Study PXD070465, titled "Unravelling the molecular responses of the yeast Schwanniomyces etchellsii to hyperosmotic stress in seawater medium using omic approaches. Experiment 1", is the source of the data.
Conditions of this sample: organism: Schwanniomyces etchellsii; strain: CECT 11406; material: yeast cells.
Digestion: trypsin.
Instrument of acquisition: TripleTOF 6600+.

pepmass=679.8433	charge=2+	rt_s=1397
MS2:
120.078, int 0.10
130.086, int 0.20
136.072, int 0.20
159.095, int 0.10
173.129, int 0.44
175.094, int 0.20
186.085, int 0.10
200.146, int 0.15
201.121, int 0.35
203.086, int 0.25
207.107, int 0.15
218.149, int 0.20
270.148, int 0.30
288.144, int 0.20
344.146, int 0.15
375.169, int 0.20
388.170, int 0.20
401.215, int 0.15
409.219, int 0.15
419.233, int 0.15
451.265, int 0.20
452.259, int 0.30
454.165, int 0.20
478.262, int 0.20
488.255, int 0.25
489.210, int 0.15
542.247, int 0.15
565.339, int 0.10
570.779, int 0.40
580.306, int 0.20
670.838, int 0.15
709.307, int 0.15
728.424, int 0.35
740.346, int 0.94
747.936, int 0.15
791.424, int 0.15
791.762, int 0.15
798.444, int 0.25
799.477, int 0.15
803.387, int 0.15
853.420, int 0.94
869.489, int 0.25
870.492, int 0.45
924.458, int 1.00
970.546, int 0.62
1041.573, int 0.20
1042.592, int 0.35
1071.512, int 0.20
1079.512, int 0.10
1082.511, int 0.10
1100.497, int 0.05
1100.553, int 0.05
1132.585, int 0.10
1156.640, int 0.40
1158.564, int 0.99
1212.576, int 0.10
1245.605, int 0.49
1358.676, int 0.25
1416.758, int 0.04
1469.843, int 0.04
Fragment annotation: y1-NH3+ (130.086); a2+ (173.129); b2+ (201.121); y2+ (218.149); b3-H2O+ (270.148); y4+ (452.259); b5-H2O+ (488.255); y10-H2O++ (570.779); y5+ (580.306); prec-H2O++ (670.838); y6+ (740.346); y7+ (853.420); y8+ (924.458); y9+ (1071.512); y10+ (1158.564); b11+ (1212.576); y11+ (1245.605); prec+ (1358.676)
Candidate peptides:
#1 LSSFALC(cam)QSFAK, very strong
Matched intensity: 50%
Bonds covered: 10 of 11
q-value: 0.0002
Precursor neutral mass: 1357.672 Da
Apparently also in the isolation window: AMNATAAYIYIR/2 at m/z 679.35, with b2+ (203.086); y3+ (451.265); b5+ (489.210); y6+ (798.444); y7+ (869.489); y9+ (1041.573)